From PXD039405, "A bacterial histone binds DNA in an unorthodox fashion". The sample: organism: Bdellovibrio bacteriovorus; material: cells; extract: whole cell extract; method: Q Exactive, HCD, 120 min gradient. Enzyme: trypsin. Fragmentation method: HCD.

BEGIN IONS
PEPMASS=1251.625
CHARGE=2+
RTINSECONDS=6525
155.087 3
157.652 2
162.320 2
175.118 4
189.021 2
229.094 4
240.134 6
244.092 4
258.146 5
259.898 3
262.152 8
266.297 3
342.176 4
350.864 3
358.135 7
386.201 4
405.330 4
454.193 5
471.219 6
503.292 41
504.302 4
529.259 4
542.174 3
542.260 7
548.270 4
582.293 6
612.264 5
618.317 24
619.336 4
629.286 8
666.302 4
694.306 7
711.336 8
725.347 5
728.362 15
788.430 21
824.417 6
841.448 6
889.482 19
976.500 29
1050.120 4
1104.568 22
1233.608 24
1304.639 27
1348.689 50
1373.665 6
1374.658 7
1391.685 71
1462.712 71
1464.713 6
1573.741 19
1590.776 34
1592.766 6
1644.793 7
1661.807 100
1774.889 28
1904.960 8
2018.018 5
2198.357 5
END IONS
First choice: VSALNNEIAQASAEQSTGIDQISR
Probability: 0.99
Modified residues: none | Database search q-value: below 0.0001 | Protein's organism: Bdellovibrio bacteriovorus | Order taken from the database: V1-A3, L4-N5, N6-E7, G18-I19, Q21-I22
Ion assignments: {"175.118": "y1", "229.094": "NN internal", "240.134": "b3-H2O", "244.092": "NE internal", "258.146": "b3", "262.152": "y2", "342.176": "LNN internal", "358.135": "NNE internal", "471.219": "LNNE internal", "503.292": "y4", "582.293": "b6-NH3", "618.317": "y5", "711.336": "b7-NH3", "728.362": "b7", "788.430": "y7", "824.417": "b8-NH3", "841.448": "b8", "889.482": "y8", "976.500": "y9", "1104.568": "y10", "1233.608": "y11", "1304.639": "y12", "1373.665": "y13-H2O", "1374.658": "y13-NH3", "1391.685": "y13", "1462.712": "y14", "1573.741": "y15-NH3", "1590.776": "y15", "1644.793": "y16-NH3", "1661.807": "y16", "1774.889": "y17", "2018.018": "y19"}